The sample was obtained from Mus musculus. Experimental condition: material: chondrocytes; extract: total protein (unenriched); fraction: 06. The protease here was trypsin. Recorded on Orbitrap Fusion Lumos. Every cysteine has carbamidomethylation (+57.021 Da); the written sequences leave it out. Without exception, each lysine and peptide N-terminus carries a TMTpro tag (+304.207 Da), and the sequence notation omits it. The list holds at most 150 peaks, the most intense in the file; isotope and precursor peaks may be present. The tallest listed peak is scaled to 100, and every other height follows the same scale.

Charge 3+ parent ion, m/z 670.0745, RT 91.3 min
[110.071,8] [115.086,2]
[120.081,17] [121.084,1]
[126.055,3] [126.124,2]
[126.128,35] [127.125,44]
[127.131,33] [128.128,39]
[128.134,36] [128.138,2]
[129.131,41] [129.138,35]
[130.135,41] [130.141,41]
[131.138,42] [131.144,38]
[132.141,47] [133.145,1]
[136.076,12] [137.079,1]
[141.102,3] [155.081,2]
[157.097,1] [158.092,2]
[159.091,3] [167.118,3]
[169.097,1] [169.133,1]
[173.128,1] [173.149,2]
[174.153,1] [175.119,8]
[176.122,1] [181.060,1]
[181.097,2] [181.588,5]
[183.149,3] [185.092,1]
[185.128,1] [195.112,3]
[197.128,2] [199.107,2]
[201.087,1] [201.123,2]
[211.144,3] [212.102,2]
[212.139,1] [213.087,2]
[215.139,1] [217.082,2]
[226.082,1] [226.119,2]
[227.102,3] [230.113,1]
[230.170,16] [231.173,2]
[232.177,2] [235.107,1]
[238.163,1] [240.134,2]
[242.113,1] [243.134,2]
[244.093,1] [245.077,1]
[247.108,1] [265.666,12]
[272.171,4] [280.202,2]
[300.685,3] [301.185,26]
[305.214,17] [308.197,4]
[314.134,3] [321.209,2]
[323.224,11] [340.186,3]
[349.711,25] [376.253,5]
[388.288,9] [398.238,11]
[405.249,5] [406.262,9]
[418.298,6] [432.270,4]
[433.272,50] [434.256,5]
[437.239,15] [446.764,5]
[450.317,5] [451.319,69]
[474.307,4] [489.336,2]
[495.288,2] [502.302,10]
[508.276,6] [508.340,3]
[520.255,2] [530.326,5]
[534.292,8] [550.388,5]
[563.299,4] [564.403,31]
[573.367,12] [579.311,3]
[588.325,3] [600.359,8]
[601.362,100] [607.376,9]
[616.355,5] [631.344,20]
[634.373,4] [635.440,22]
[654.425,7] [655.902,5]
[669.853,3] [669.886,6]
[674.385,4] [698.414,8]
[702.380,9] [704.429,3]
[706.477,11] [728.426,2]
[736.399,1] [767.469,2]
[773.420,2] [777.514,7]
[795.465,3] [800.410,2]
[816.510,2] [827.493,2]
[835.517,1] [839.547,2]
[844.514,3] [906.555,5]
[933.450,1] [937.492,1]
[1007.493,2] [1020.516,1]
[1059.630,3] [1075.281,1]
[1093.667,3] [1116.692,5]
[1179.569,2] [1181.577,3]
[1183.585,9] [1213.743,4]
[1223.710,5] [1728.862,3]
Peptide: QPAPPPPLEAAALK
Conf.: 0.99
Runners-up: nothing close
Modified residues: only the fixed ones; Formula: C81[13C]14H156N18[15N]4O24; Calculated monoisotopic mass: 2007.2014 Da; Mass error: +0.1 ppm; Cleavages seen: 12 of 13; Organism: Mus musculus; Neutral mass: 2007.202 Da
Matched peaks:
451.319: y(1)
564.403: y(2)
635.440: y(3)
706.477: y(4)
777.514: y(5)
906.555: y(6)
1116.692: y(8)
1213.743: y(9)
607.376: y(9)²⁺
655.902: y(10)²⁺
704.429: y(11)²⁺
433.272: b(1)
530.326: b(2)
601.362: b(3)
698.414: b(4)
795.465: b(5)
573.367: a(3)
767.469: a(5)
141.102: PA-CO internal
167.118: PP-CO internal
169.097: PA internal
183.149: PL-CO internal
185.128: AL internal
195.112: PP internal
201.087: EA internal
211.144: PL internal
215.139: LE-CO internal
243.134: LE internal
308.197: PPL internal
340.186: PLE internal
405.249: PPPL internal
437.239: PPLE internal
502.302: PPPPL internal
508.276: PPLEA internal
534.292: PPPLE internal
579.311: PPLEAA internal
631.344: PPPPLE internal
305.214: whole tag
126.124: tag reporter
126.128: tag reporter
127.125: tag reporter
127.131: tag reporter
128.128: tag reporter
128.134: tag reporter
128.138: tag reporter
129.131: tag reporter
129.138: tag reporter
130.135: tag reporter
130.141: tag reporter
131.138: tag reporter
131.144: tag reporter
132.141: tag reporter
133.145: tag reporter